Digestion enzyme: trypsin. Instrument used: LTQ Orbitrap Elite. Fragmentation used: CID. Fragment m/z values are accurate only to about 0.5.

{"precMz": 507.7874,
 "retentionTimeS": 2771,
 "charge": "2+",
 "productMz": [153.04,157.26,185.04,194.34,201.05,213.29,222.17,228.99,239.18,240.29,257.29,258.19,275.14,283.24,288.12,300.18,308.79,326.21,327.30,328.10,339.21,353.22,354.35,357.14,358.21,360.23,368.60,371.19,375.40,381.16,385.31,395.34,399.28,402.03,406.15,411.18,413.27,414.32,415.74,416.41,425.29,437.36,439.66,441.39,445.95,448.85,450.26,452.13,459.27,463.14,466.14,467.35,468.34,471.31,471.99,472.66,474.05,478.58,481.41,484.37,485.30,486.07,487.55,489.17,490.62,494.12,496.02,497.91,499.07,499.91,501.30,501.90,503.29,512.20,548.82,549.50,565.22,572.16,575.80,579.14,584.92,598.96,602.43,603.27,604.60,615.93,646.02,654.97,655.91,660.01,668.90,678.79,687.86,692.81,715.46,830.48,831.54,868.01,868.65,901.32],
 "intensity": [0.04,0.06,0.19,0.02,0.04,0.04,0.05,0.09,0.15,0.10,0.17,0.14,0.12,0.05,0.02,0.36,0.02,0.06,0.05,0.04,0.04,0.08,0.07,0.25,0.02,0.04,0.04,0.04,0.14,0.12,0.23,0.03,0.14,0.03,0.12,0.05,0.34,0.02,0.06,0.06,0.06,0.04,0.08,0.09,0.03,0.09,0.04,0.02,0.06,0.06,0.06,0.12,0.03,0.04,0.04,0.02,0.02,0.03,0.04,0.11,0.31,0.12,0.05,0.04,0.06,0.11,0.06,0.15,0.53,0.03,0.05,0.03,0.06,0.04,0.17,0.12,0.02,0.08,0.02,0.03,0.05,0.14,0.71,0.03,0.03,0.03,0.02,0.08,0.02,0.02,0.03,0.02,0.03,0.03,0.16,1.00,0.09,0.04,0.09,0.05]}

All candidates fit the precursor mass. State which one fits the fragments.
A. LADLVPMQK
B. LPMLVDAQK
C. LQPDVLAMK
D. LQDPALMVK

Selected: A, LADLVPMQK. Matching b and y ions: 14 for A, 4 for B, 3 for C and 4 for D.

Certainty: 0.99
Labelled peaks: 185.04 is b2, 275.14 is y2, 300.18 is b3, 385.31 is a4, 395.34 is b4-H2O, 406.15 is y3, 413.27 is b4, 414.32 is b4 isotope, 484.37 is a5, 499.07 is precursor-H2O^2, 503.29 is y4, 602.43 is y5, 603.27 is y5 isotope, 715.46 is y6, 830.48 is y7, 831.54 is y7 isotope